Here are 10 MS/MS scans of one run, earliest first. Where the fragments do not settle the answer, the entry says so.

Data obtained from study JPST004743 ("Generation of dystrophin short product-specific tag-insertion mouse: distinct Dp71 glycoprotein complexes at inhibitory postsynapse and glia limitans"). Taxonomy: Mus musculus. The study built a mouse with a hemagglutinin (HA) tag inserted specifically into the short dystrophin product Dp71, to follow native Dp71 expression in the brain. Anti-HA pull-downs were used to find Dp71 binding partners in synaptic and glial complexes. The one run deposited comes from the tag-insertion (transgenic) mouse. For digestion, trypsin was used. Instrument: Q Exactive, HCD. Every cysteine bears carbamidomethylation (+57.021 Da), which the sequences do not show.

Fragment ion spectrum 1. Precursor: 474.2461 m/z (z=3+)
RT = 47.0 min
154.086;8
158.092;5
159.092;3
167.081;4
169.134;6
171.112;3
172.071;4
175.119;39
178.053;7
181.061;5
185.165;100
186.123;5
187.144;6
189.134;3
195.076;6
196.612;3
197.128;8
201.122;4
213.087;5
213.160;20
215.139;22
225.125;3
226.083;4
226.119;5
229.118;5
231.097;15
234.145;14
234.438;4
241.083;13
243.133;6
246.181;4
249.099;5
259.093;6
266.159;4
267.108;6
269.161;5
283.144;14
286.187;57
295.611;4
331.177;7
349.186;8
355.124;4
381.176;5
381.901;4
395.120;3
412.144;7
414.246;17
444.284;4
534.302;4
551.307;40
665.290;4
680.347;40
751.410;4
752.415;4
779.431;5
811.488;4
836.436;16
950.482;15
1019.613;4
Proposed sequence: VLEENGVEHQPR[+14.0157]
Certainty: 0.90
Peak assignments:
  189.13 y1+
  286.19 y2+
  414.25 y3+
  551.31 y4+
  680.35 y5+
  836.44 y7+
  950.48 y8+
  213.16 b2+
  269.16 y2-NH3+
  185.17 a2+
  172.07 NG internal
  201.12 VE-CO internal
  215.14 LE-CO internal
  225.13 LE-H2O internal
  226.12 QP internal
  229.12 VE internal
  231.10 EE-CO internal
  241.08 EE-H2O internal
  243.13 LE internal
  249.10 EH-H2O internal
  259.09 EE internal
  267.11 EH internal

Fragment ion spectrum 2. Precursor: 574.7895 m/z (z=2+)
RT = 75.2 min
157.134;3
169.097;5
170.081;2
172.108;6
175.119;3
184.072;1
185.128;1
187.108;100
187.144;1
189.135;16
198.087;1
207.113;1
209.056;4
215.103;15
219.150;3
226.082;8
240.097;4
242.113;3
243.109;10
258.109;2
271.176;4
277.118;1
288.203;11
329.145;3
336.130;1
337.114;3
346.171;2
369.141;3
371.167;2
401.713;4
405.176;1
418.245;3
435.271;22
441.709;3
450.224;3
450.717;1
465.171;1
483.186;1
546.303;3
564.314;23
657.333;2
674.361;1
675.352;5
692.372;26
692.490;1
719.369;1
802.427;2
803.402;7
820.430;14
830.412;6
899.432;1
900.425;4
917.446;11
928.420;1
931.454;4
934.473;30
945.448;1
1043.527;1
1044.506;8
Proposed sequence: DVNQQEFVR[+14.0157]
Certainty: 0.90
Peak assignments:
  189.14 y1+
  288.20 y2+
  435.27 y3+
  564.31 y4+
  692.37 y5+
  820.43 y6+
  934.47 y7+
  215.10 b2+
  329.15 b3+
  172.11 y1-NH3+
  271.18 y2-NH3+
  418.25 y3-NH3+
  546.30 y4-H2O+
  674.36 y5-H2O+
  675.35 y5-NH3+
  802.43 y6-H2O+
  803.40 y6-NH3+
  401.71 y6-H2O++
  917.45 y7-NH3+
  187.11 a2+
  240.10 QE-H2O internal
  243.11 NQ internal
  258.11 QE internal
  277.12 EF internal
  371.17 NQQ internal
  405.18 QEF internal

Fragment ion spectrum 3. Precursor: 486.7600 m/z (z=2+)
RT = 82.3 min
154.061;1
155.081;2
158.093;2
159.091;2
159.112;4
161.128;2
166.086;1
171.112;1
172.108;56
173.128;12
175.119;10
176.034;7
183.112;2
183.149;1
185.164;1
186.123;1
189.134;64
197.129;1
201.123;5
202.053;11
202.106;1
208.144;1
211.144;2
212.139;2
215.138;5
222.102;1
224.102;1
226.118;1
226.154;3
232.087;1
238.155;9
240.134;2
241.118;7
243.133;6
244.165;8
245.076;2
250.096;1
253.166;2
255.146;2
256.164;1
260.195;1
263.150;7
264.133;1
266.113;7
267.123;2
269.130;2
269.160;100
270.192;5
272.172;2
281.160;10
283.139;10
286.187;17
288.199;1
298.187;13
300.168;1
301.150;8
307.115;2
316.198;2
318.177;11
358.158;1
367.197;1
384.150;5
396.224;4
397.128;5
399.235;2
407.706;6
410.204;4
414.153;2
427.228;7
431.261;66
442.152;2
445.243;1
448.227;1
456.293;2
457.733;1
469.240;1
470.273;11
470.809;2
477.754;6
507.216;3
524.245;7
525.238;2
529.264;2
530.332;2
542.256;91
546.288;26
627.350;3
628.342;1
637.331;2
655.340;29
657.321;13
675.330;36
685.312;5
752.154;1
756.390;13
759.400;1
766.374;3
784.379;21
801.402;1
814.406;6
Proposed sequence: QAQVDLER[+14.0157]
Certainty: 0.60
Other candidates: QAQVDLE[+14.0157]R (0.30)
Positional isomers that this scan does not fully resolve.
Peak assignments (best match):
  189.13 y1+
  318.18 y2+
  431.26 y3+
  546.29 y4+
  427.23 b4+
  542.26 b5+
  655.34 b6+
  784.38 b7+
  301.15 y2-NH3+
  529.26 y4-NH3+
  627.35 y5-H2O+
  756.39 y6-NH3+
  410.20 b4-NH3+
  524.25 b5-H2O+
  637.33 b6-H2O+
  766.37 b7-H2O+
  172.11 a2+
  300.17 a3+
  399.24 a4+
  477.75 prec-H2O++
  215.14 LE-CO internal
  243.13 LE internal
  358.16 DLE internal

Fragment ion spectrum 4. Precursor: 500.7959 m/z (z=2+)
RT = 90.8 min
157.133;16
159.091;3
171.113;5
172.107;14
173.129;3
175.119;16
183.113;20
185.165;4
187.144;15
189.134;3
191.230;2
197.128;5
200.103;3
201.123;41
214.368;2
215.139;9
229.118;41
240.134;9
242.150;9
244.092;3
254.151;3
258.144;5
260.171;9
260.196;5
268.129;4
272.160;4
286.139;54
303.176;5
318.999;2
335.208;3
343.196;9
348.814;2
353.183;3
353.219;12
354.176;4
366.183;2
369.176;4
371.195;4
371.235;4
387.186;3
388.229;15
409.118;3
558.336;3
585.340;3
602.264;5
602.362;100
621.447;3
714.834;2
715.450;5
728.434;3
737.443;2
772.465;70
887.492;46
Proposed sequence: IDGITIQAR[+14.0157]
Certainty: 0.85
Peak assignments:
  189.13 y1+
  260.17 y2+
  388.23 y3+
  602.36 y5+
  715.45 y6+
  772.47 y7+
  887.49 y8+
  229.12 b2+
  286.14 b3+
  172.11 y1-NH3+
  585.34 y5-NH3+
  268.13 b3-H2O+
  201.12 a2+
  258.14 a3+
  171.11 GI internal
  187.14 IT-CO internal
  197.13 IT-H2O internal
  200.10 QA internal
  215.14 IT internal
  242.15 IQ internal
  254.15 GIT-H2O internal
  272.16 GIT internal
  343.20 TIQ internal
  387.19 DGIT internal

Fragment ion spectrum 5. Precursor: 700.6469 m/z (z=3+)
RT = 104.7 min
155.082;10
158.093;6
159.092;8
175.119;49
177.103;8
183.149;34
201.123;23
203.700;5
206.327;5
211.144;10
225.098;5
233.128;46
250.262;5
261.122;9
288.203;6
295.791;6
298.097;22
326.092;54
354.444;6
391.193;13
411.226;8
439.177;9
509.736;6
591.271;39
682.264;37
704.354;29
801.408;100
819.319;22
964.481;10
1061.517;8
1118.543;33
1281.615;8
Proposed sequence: [+27.9949]-CHLQDHYGPYPLAESER
Certainty: 0.90
Peak assignments:
  175.12 y1+
  391.19 y3+
  591.27 y5+
  704.35 y6+
  801.41 y7+
  964.48 y8+
  1061.52 y9+
  1118.54 y10+
  1281.62 y11+
  326.09 b2+
  439.18 b3+
  682.26 b5+
  819.32 b6+
  158.09 y1-NH3+
  298.10 a2+
  155.08 GP internal
  183.15 PL-CO internal
  211.14 PL internal
  233.13 PY-CO internal
  261.12 PY internal
  411.23 PLAE internal

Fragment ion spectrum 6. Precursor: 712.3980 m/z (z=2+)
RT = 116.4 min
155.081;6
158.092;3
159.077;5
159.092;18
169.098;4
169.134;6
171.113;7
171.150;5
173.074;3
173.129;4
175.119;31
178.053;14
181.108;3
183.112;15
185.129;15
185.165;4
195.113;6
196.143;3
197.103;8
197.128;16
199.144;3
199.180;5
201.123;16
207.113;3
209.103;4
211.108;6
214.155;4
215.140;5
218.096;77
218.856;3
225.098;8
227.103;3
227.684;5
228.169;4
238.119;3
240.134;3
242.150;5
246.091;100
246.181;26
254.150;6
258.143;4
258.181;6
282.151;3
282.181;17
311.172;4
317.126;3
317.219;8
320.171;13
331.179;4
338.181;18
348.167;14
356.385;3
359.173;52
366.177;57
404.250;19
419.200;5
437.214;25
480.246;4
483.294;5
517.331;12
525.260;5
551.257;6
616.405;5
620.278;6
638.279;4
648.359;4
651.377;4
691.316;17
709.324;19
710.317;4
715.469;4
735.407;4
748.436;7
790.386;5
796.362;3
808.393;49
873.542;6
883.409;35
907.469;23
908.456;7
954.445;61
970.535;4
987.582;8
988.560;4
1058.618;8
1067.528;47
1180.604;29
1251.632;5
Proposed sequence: [+27.9949]-LSHANSAVVLSAVK
Certainty: 0.70
Other candidates: LS[+27.9949]HANSAVVLSAVK (0.10)
Positional isomers that this scan does not fully resolve.
Peak assignments (best match):
  246.18 y2+
  317.22 y3+
  404.25 y4+
  517.33 y5+
  616.41 y6+
  715.47 y7+
  873.54 y9+
  987.58 y10+
  1058.62 y11+
  366.18 b3+
  437.21 b4+
  551.26 b5+
  709.32 b7+
  808.39 b8+
  907.47 b9+
  228.17 y2-H2O+
  211.11 b2-H2O+
  348.17 b3-H2O+
  419.20 b4-H2O+
  620.28 b6-H2O+
  691.32 b7-H2O+
  790.39 b8-H2O+
  201.12 a2+
  338.18 a3+
  240.13 SAV-H2O internal
  258.14 SAV internal

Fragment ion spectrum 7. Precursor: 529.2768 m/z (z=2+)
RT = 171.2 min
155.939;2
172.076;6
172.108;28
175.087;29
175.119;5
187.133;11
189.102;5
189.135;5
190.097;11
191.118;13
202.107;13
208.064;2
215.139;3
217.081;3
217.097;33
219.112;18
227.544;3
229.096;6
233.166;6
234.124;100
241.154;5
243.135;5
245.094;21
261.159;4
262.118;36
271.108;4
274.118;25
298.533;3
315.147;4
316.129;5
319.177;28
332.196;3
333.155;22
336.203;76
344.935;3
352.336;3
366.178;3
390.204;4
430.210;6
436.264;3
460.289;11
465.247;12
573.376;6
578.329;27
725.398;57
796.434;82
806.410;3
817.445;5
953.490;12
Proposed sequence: NFAFLEFR[+14.0157]
Certainty: 0.90
Peak assignments:
  189.14 y1+
  336.20 y2+
  465.25 y3+
  578.33 y4+
  725.40 y5+
  796.43 y6+
  262.12 b2+
  333.16 b3+
  172.11 y1-NH3+
  319.18 y2-NH3+
  390.20 y6-NH3++
  245.09 b2-NH3+
  315.15 b3-H2O+
  316.13 b3-NH3+
  234.12 a2+
  191.12 FA-CO internal
  215.14 LE-CO internal
  219.11 FA internal
  233.17 FL-CO internal
  243.14 LE internal
  261.16 FL internal
  332.20 AFL internal

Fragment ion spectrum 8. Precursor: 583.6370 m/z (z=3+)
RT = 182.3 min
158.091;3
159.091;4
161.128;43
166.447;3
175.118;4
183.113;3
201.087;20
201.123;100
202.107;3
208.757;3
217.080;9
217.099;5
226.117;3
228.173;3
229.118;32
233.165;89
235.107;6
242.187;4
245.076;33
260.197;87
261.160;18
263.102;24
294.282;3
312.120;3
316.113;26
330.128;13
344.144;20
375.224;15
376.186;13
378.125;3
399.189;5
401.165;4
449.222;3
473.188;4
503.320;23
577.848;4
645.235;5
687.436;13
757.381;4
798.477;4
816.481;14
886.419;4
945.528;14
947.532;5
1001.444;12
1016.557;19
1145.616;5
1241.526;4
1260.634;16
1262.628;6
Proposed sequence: not identified

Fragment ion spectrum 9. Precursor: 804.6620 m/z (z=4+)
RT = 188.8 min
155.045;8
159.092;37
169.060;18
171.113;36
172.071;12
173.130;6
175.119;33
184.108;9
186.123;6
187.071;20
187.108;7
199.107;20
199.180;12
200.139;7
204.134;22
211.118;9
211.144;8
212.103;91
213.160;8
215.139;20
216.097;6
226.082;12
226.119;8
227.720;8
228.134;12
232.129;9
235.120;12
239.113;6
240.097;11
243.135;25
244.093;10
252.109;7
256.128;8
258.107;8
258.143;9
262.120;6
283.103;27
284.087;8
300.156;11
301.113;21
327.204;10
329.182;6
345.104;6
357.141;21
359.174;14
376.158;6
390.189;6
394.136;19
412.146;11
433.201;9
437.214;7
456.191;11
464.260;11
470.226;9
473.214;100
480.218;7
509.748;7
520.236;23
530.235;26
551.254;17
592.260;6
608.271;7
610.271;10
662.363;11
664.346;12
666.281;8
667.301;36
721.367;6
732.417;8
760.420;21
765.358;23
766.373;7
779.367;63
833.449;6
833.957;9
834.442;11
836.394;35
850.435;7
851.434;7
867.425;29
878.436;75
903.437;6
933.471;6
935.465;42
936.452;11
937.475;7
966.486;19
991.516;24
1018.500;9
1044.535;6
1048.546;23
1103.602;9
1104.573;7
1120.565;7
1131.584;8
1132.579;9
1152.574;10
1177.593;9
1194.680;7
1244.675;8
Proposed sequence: PTGVAVHPSGDIIIADYDNKWVSIFSNDGK
Certainty: 0.90
Peak assignments:
  204.13 y2+
  433.20 y4+
  520.24 y5+
  667.30 y6+
  867.43 y8+
  966.49 y9+
  1152.57 y10+
  199.11 b2+
  256.13 b3+
  662.36 b7+
  1018.50 b11+
  509.75 b11++
  1131.58 b12+
  1244.68 b13+
  850.44 b24+++
  186.12 y2-H2O+
  187.11 y2-NH3+
  252.11 y5-NH3++
  171.11 a2+
  228.13 a3+
  258.14 TGV internal
  300.16 IAD internal
  327.20 GVAV internal
  329.18 TGVA internal
  357.14 PSGD internal
  470.23 PSGDI internal
  159.09 Imm-W
  1132.58 b12+ 13C

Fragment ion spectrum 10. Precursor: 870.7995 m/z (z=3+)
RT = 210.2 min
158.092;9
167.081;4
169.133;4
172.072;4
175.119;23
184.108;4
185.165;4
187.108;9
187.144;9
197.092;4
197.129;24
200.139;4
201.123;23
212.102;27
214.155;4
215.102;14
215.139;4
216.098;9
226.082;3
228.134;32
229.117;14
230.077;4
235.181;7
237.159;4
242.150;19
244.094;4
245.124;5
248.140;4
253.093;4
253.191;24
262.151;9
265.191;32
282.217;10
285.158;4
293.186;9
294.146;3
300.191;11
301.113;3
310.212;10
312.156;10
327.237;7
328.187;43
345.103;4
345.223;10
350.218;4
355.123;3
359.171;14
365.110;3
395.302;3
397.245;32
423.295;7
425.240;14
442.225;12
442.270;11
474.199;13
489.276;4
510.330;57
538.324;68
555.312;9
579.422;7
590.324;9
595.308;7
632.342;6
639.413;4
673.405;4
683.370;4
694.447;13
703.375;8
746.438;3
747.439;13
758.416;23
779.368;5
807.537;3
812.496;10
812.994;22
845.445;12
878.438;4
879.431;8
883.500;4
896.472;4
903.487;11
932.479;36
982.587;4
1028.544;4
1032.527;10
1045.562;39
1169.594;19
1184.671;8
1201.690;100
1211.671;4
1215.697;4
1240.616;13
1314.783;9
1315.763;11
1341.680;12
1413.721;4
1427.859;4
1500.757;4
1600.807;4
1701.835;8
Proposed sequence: [+27.9949]-SVLNLGALLTTSATAHETVATGEGLR
Certainty: 0.75
Other candidates: S[+27.9949]VLNLGALLTTSATAHETVATGEGLR (0.10)
Positional isomers that this scan does not fully resolve.
Peak assignments (best match):
  175.12 y1+
  345.22 y3+
  632.34 y6+
  703.38 y7+
  903.49 y9+
  1032.53 y10+
  1169.59 y11+
  1240.62 y12+
  1341.68 y13+
  1600.81 y16+
  1701.84 y17+
  1028.54 y21++
  215.10 b2+
  328.19 b3+
  442.23 b4+
  555.31 b5+
  683.37 b7+
  158.09 y1-NH3+
  197.09 b2-H2O+
  595.31 b6-NH3+
  845.45 b17-H2O++
  896.47 b18-NH3++
  187.11 a2+
  300.19 a3+
  226.08 GEG-H2O internal
  242.15 LGA internal
  244.09 GEG internal
  285.16 NLG internal